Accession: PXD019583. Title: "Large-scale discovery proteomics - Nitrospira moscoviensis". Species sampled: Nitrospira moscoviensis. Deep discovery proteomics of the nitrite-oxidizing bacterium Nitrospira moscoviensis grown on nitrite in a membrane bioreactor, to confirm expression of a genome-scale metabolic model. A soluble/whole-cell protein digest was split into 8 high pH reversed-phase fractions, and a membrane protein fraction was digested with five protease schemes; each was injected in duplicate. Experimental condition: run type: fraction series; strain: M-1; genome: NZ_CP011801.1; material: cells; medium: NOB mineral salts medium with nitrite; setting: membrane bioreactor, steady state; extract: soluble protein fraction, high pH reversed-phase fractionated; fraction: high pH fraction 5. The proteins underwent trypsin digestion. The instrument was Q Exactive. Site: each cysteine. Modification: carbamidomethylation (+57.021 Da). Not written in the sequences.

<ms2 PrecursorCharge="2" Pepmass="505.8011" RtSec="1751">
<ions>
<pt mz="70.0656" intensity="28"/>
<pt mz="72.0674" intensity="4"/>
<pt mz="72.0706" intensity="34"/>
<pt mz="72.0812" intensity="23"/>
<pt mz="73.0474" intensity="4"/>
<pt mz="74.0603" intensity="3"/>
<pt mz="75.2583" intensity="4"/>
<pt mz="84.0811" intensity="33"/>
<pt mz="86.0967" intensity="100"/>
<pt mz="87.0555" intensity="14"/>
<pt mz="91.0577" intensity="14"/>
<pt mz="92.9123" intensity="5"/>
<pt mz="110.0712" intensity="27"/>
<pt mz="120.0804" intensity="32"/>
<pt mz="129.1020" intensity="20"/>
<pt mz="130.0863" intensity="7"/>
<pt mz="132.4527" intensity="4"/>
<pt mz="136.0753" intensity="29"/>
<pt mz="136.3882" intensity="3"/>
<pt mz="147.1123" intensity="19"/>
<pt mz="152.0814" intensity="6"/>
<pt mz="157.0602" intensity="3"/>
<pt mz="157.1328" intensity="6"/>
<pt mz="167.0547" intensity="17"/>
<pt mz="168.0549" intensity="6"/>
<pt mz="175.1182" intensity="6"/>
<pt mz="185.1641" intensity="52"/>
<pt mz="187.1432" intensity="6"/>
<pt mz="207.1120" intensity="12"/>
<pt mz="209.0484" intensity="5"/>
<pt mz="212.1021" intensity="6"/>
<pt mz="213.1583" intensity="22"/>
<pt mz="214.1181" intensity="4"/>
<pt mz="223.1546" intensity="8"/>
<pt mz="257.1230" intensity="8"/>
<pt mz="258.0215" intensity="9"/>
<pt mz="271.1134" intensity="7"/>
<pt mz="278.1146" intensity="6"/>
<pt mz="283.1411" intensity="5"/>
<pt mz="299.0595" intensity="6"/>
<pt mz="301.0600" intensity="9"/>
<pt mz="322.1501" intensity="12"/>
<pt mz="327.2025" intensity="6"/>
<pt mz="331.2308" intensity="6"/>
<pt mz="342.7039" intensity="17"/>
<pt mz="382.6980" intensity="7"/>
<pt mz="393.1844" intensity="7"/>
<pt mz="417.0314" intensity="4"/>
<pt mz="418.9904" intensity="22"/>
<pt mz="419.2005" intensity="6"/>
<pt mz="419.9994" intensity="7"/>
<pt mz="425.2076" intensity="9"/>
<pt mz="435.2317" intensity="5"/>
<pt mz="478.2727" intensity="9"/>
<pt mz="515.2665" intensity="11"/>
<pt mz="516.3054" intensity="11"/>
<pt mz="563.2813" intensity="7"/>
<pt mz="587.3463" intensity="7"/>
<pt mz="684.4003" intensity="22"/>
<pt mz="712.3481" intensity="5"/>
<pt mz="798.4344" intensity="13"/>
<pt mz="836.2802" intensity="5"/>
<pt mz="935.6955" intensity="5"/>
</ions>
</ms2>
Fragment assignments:
m/z 147.11: y1 +K
m/z 331.23: y3 +AL
m/z 516.31: y6 +GGA
m/z 587.35: y7 +A
m/z 684.40: y8 +P
m/z 342.70: y8^2+
m/z 798.43: y9 +N
m/z 213.16: b2 +IV
m/z 327.20: b3 +N
m/z 129.10: y1-H2O
m/z 130.09: y1-NH3
m/z 185.16: a2
m/z 212.10: NP internal
m/z 214.12: VN internal
m/z 257.12: AGGA internal
m/z 70.07: immonium P
m/z 72.08: immonium V
m/z 84.08: immonium K-NH3
m/z 86.10: immonium L/I
m/z 87.06: immonium N
Leading candidate: IVNPAGGAALK [almost certain, 99%]
Chemical formula: C45H79N13O13 | Calculated mass: 1009.5920 Da | Precursor mass error: -4.3 ppm | Share of listed intensity explained: 51% | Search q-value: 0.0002 | Protein's organism: Nitrospira moscoviensis | Observed mass: 1009.588 Da | Order not shown by the fragments: I1-V2, G6-A8, A9-L10